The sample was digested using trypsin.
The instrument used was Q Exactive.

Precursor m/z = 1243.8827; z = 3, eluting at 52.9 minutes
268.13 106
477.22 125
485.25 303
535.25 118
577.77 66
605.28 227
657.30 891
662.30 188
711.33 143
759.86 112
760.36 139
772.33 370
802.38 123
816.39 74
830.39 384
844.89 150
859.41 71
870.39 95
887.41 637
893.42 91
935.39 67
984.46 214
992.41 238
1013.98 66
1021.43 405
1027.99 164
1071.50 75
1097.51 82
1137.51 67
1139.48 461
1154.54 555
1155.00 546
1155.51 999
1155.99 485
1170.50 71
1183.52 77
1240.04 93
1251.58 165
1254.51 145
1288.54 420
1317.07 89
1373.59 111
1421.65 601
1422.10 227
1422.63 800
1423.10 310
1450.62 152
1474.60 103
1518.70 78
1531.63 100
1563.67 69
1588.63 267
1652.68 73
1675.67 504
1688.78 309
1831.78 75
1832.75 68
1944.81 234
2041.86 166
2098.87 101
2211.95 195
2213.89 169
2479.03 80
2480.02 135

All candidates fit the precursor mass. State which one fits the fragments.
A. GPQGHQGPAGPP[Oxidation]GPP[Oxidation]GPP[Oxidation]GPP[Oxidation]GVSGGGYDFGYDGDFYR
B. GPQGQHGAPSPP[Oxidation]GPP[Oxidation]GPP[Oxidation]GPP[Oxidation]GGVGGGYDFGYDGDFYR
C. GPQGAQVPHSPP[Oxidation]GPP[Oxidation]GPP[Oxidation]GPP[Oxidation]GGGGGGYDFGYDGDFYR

Answer: A (GPQGHQGPAGPP[Oxidation]GPP[Oxidation]GPP[Oxidation]GPP[Oxidation]GVSGGGYDFGYDGDFYR).

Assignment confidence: 0.85
Fragment ions: 485.25 y3, 657.30 y5, 772.33 y6, 935.39 y7, 992.41 y8, 1139.48 y9, 1254.51 y10, 1474.60 y12, 1531.63 y13, 1588.63 y14, 1675.67 y15, 1831.78 y17, 1944.81 y18, 2041.86 y19, 1021.43 y19++, 2098.87 y20, 2211.95 y21, 1155.00 y22++, 1183.52 y23++, 2479.03 y24, 1240.04 y24++, 1288.54 y25++, 1317.07 y26++, 1373.59 y27++, 1422.10 y28++, 1450.62 y29++, 477.22 b5, 605.28 b6, 662.30 b7, 830.39 b9, 887.41 b10, 984.46 b11, 1097.51 b12, 1154.54 b13, 577.77 b13++, 1251.58 b14, 1421.65 b16, 711.33 b16++, 1518.70 b17, 759.86 b17++, 816.39 b18++, 1688.78 b19, 844.89 b19++, 893.42 b20++, 1027.99 b23++, 1071.50 b24++, 870.39 b10-NH3, 1137.51 b13-NH3, 268.13 int(GPP[Oxidation]), 535.25 int(PP[Oxidation]GPP[Oxidation]G), 760.36 b17++ isotope, 1155.51 y22++ isotope, 2480.02 y24 isotope